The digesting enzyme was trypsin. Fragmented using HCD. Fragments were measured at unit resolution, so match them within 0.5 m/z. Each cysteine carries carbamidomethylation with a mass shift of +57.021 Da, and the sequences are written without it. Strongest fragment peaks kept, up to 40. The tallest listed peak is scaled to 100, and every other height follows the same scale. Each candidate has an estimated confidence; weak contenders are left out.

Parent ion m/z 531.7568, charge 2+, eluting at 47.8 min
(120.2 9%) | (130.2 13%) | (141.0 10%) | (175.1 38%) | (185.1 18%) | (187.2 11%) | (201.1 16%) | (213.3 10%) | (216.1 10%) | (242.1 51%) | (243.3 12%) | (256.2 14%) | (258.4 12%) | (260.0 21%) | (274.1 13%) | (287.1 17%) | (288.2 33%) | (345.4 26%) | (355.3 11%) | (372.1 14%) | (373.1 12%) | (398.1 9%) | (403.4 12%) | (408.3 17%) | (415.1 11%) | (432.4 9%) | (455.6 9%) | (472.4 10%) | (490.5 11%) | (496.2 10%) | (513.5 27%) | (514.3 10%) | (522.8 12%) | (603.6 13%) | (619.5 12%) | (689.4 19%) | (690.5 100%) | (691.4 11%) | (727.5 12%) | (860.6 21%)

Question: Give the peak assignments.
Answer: 288.2: y2; 403.4: y3; 603.6: y5; 690.5: y6; 860.6: y8; 260.0: b3; 185.1: b2-H2O; 242.1: b3-H2O; 355.3: b4-H2O; 175.1: y1 or a2; 522.8: prec-H2O++; 691.4: y6 iso1

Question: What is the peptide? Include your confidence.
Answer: DSGLSAEDLR (very high)

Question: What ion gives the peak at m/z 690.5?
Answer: The ion y6 gives the peak at m/z 690.5; it corresponds to the last 6 residues (SAEDLR), charge 1+.

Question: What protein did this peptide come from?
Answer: 3-oxoacyl-[acyl-carrier-protein] synthase 2 (DR_1941, Q9RT28), residues 104 to 113.

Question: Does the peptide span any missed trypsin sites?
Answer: Count: 0.

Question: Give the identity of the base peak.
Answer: The signal at m/z 690.5 is annotated y6: the last 6 residues (SAEDLR), charge 1+.